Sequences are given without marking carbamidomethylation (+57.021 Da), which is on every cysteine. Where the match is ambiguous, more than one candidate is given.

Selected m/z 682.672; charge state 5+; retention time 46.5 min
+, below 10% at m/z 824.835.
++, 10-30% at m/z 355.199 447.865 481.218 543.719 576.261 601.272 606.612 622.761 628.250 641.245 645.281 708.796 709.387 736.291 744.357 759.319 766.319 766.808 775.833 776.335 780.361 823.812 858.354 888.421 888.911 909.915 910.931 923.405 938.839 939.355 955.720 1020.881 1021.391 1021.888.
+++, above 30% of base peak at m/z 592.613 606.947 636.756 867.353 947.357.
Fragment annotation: y5 (576.261), y6 (736.291), y11^2 (708.796), y12^2 (766.319), y13^2 (823.812), y14^2 (867.353), y15^2 (947.357), y16^2 (1020.881), b4 (481.218), b5 (641.245), b9^2 (543.719), b10^2 (636.756), y15-NH3^2 (938.839), b10-NH3^2 (628.250), y16^2 13C (1021.391), y16^2 13C2 (1021.888)
Interpretation: HQSQCKDSDWPFCSDDDWNHKCPSGCR, high
PTMs: only the fixed ones | Molecular formula: C139H197N45O49S4 | Monoisotopic mass: 3408.3190 Da | Matched intensity: 44% | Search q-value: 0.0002 | Protein match: Fibrinogen alpha chain (Fga, E9PV24) | Position in protein: 44-70 | Protein's organism: Mus musculus | Order not shown by the fragments: H1-Q4, K6-D9, D17-K21, P23-R27

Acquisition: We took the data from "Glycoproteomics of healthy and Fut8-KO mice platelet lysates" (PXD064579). Source organism: Mus musculus. Experimental condition: material: platelet lysate; extract: HILIC glycopeptide enrichment of tryptic peptides. Proteins were subjected to digestion with trypsin. These are HCD spectra acquired on Orbitrap Exploris 480.